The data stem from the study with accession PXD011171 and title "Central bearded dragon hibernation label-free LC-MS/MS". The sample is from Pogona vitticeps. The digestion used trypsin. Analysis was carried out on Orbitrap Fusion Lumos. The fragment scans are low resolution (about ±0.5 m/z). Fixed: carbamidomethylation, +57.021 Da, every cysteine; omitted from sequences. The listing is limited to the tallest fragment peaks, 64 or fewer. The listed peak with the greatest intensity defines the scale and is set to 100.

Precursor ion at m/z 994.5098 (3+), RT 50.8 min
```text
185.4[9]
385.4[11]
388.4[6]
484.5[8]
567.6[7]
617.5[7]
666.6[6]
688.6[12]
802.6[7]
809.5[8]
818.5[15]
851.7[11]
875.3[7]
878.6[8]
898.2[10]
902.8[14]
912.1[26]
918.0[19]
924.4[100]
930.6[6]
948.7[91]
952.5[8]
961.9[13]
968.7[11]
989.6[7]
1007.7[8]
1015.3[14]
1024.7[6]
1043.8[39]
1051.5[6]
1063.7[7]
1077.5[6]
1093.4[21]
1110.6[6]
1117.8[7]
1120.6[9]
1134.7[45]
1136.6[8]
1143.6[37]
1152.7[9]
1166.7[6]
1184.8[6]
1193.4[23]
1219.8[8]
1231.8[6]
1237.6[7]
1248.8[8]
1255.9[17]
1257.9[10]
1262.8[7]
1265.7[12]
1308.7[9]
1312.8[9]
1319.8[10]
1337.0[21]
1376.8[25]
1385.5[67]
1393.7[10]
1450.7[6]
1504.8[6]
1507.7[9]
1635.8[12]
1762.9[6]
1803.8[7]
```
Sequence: VLPGTEVTVGHEEEQGGKWPYAGTAGAIK
Probability correct: 0.99
Mods: none | Chemical formula: C133H205N35O43 | Backbone bonds with an ion: 20 of 28 | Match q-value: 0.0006 | Source protein: Glutamine amidotransferase-like class 1 domain-containing protein 3, mitochondrial (GATD3, A0ABM5FY16) | Position in protein: 184-212 | Species: Pogona vitticeps | Precursor neutral mass: 2980.508 Da
Marked peaks:
y(4) 388.4
y(7) 617.5
y(8) 688.6
y(9) 851.7
y(10) 948.7
y(11) 1134.7
y(12) 1262.8
y(13) 1319.8
y(14) 1376.8
y(15) 1504.8
y(17) 1762.9
y(19)++ 1015.3
y(20)++ 1043.8
y(21)++ 1093.4
y(22)++ 1143.6
y(23)++ 1193.4
y(24)++ 1257.9
y(26)++ 1337.0
y(27)++ 1385.5
y(28)+++ 961.9
b(12) 1219.8
y(10)-H2O 930.6
y(11)-NH3 1117.8
y(24)-H2O++ 1248.8
y(27)-H2O+++ 918.0
b(9)-H2O 878.6
a(2) 185.4